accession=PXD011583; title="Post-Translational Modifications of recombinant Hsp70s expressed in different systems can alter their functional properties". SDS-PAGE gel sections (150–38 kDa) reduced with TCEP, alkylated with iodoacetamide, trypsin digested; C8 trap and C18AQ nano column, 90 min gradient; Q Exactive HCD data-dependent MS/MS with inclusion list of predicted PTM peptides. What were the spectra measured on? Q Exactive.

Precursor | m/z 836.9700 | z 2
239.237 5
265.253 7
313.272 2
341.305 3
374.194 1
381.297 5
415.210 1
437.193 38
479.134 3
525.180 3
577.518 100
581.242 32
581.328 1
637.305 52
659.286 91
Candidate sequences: unknown
Neutral mass: 1671.925 Da